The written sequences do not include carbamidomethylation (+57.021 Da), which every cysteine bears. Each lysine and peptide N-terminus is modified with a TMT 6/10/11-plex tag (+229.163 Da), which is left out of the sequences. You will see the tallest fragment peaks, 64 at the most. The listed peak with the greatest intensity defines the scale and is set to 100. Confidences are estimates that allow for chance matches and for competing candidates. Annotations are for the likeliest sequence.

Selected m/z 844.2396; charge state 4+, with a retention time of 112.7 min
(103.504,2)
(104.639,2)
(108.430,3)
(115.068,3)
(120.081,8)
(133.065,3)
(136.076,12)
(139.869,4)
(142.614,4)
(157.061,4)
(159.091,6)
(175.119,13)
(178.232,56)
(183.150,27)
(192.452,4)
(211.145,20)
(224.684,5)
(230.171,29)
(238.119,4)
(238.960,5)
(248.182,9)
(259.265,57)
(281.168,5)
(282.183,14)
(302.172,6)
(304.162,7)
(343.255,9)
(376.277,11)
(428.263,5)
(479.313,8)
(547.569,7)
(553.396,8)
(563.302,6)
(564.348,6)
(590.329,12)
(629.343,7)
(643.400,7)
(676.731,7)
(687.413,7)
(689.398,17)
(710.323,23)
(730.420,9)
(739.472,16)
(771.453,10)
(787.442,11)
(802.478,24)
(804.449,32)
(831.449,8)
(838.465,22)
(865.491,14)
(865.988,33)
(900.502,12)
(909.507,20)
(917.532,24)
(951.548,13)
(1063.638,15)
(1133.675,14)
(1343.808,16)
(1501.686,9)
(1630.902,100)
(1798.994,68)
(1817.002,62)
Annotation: 120.081 = imm. F, 175.119 = y1, 183.150 = internal LP-CO, 211.145 = internal LP, 230.171 = intact tag, 282.183 = internal PIA, 302.172 = internal SIT, 428.263 = y4-H2O, 479.313 = b4++, 590.329 = y6, 689.398 = y7, 730.420 = b10++, 787.442 = b12++, 802.478 = y8, 865.491 = b14++, 900.502 = b15-NH3++, 1133.675 = y11, 1343.808 = y13, 1630.902 = b13, 1798.994 = b15-H2O, 1817.002 = b15
Assignment: EQKLPFGGGSGGGVSITPIAFLIVGSTGIR - 0.90
PTMs: only the fixed ones
Molecular formula: C148[13C]8H255N37[15N]2O43
Monoisotopic mass: 3372.9175 Da
Mass error: +3.5 ppm
Share of listed intensity explained: 50%
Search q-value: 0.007
Source protein: Uncharacterized spore protein YtfJ (ytfJ, O34806)
Location: 72-101
Protein's organism: Bacillus subtilis
Precursor neutral mass: 3372.929 Da
Stretches of unproven order: E1-L4, P5-S10, I16-T17, P18-I19, A20-L22, G25-I29

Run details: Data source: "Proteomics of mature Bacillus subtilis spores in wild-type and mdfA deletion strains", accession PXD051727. Taxonomy: Bacillus subtilis PY79. The sample: strain: PY79; material: mature spores; extract: high pH reversed-phase peptide fraction; fraction: 8. Protease used: trypsin. Instrument: Orbitrap Fusion.